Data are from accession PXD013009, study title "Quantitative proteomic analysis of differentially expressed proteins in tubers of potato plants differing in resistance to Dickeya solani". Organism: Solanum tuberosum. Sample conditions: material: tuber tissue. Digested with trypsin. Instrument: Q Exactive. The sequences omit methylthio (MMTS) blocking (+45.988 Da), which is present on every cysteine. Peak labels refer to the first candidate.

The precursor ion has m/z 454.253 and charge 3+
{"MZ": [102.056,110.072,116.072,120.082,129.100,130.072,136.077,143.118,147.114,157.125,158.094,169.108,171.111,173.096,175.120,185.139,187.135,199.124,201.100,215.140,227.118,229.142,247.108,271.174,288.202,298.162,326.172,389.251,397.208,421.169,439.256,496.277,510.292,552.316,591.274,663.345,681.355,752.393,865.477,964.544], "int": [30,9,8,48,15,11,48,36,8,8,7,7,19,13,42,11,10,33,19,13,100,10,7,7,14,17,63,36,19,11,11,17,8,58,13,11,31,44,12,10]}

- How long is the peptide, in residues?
  Number of residues: 12.

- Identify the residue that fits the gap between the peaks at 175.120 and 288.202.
  Observed 113.082, residue mass 113.084, matched to leucine or isoleucine (L/I).

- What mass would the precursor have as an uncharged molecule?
  1359.737 Da, found by subtracting 1.00728 from the m/z and multiplying the difference by 3.

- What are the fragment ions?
  y1	175.12
y2	288.20
y3	389.25
y4	552.32
y5	681.36
y6	752.39
y7	865.48
y8	964.54
b2	171.11
b4	397.21
b5	496.28
y1-17	158.09
y2-17	271.17
y5-18	663.35
a2	143.12
internal TI	215.14
internal PEV	326.17
internal PEVI	439.26
internal PEVIA	510.29
imm E	102.06
imm Y	136.08

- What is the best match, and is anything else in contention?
    VAPEVIAEYTIR 0.99